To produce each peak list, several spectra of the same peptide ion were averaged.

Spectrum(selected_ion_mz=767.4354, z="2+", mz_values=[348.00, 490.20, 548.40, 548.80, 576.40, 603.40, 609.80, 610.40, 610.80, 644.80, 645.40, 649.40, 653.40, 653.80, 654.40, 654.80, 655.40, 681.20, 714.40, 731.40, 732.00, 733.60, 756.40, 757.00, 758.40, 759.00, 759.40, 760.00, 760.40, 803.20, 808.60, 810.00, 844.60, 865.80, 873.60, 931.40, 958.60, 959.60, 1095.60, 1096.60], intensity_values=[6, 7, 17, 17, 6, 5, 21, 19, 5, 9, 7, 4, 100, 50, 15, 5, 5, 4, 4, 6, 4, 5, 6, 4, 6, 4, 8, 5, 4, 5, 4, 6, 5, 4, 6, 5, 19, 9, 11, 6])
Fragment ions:
490.20 → y4+
548.80 → y9++
576.40 → b5+
603.40 → y5+
653.40 → y11++
714.40 → y6-NH3+
731.40 → y6+
758.40 → parent-H2O++
844.60 → y7+
931.40 → b8+
958.60 → y8+
959.60 → y8+ iso1
1095.60 → y9+
1096.60 → y9+ iso1
Candidate: IDPLHNIQLTLEK
Probability: 99%
Other candidates: none close
Mods: none
Share of listed intensity explained: 47%
Residues the ladder does not order: I1-D2, P3-L4, T10-K13

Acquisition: The origin of the sample is Danio rerio. Peptides were fragmented with CID. Fragment tolerance: 0.5 m/z.